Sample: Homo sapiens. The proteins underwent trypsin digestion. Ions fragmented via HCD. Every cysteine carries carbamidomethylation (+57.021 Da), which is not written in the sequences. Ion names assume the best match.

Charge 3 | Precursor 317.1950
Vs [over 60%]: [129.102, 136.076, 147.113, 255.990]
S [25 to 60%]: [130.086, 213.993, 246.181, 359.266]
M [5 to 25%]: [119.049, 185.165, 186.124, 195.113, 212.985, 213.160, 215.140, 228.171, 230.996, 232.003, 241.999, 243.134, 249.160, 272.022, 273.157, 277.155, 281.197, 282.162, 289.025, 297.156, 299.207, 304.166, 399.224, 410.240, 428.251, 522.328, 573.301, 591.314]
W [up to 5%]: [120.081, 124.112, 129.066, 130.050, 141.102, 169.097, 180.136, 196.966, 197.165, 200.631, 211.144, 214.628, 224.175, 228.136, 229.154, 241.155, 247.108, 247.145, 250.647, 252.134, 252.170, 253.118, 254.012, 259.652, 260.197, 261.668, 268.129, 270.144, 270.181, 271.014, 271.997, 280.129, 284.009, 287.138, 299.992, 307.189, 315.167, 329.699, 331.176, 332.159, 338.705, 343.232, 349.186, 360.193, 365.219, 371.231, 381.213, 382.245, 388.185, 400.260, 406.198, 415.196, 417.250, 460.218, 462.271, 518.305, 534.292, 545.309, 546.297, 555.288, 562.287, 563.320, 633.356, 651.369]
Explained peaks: 147.113 = y1, 246.181 = y2, 359.266 = y3, 180.136 = y3++, 522.328 = y4, 261.668 = y4++, 651.369 = y5, 186.124 = b2, 299.207 = b3, 428.251 = b4, 214.628 = b4++, 591.314 = b5, 129.102 = y1-H2O, 130.086 = y1-NH3, 228.171 = y2-H2O, 229.154 = y2-NH3, 633.356 = y5-H2O, 169.097 = b2-NH3, 281.197 = b3-H2O, 141.102 = b3-H2O++, 410.240 = b4-H2O, 573.301 = b5-H2O, 563.320 = a5, 185.165 = internal LV-CO, 213.160 = internal LV, 215.140 = internal LE-CO, 243.134 = internal LE, 249.160 = internal YL-CO, 277.155 = internal YL, 371.231 = internal KLE, 388.185 = internal LEY-H2O, 406.198 = internal LEY, 534.292 = internal KLEY, 136.076 = imm(Y)
Candidate peptides:
  GKLEYLVK - near certain, 99%
PTMs: none; Molecular formula: C45H76N10O12; Monoisotopic mass: 948.5644 Da; Error: -1.3 ppm; Share of listed intensity explained: 62%; Organism: Homo sapiens; Precursor neutral mass: 948.563 Da; Stretches of unproven order: G1-K2